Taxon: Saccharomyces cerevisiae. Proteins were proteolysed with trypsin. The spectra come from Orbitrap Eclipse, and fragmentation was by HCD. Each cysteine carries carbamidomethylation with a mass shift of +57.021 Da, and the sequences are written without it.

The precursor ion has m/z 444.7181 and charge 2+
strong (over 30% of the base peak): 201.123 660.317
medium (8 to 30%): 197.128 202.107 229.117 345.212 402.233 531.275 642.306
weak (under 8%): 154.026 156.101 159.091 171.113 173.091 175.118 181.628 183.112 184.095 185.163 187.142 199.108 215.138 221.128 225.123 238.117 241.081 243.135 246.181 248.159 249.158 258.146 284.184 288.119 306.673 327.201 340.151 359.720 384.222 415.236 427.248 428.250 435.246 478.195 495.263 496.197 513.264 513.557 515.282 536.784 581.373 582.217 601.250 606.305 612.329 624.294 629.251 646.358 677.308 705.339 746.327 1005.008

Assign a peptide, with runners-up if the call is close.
{"DLEEGPTK": "99%"}

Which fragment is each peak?
PT-CO internal 171.113
PT internal 199.108
a2 201.123
LE-CO internal 215.138
LE-H2O internal 225.123
b2 229.117
LE internal 243.135
y2 248.159
y3-H2O 327.201
b3-H2O 340.151
y3 345.212
y4-H2O 384.222
y4 402.233
y5-H2O 513.264
y5 531.275
y6-H2O 642.306
y6 660.317

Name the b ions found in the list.
b2.

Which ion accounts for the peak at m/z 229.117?
That's b2 at m/z 229.117, in other words the first 2 residues (DL), charge 1+.